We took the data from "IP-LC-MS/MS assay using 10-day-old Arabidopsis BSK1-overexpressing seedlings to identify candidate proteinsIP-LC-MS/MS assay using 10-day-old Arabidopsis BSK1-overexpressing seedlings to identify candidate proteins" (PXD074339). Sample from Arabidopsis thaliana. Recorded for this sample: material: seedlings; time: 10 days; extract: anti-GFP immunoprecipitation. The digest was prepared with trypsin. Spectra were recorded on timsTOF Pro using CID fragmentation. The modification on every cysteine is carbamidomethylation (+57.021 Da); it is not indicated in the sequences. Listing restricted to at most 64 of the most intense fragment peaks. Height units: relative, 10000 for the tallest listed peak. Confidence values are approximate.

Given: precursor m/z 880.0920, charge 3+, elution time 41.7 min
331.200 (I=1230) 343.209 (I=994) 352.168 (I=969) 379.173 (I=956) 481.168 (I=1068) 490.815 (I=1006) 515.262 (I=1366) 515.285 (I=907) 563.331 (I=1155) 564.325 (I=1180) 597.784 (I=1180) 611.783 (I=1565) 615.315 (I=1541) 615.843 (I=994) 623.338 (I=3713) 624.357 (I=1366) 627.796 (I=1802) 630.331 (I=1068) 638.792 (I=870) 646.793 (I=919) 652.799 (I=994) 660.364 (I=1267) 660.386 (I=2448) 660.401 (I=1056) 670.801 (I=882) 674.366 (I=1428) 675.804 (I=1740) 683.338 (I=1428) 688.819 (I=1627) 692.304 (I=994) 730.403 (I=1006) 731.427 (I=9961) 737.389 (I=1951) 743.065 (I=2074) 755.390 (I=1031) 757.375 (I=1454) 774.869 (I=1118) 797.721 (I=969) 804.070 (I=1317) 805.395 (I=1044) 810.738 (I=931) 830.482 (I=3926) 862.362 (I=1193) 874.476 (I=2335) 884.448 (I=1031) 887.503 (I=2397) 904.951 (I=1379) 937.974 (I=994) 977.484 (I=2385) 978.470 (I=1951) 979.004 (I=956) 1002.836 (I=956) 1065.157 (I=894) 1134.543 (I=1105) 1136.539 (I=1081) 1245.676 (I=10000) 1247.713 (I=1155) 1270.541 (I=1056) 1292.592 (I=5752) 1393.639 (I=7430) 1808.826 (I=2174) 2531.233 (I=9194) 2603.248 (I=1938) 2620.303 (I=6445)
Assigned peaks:
1245.676: y12
1393.639: b13
1292.592: b12
830.482: y8
623.338: y12(2+)
887.503: y9
1808.826: b17
688.819: b13-NH3(2+)
862.362: b8-H2O
692.304: b6
646.793: b12(2+)
Top hit: [+42.0106]-SSTKDMSTVQNATPFNGVAPSTTVR, 90%
Monoisotopic mass: 2637.2704 Da
Precursor error: -6.2 ppm
Cleavages seen: 5 of 24
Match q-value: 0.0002
Observed mass: 2637.254 Da
Order taken from the database: S1-M6, S7-A12, P14-N16, V18-R25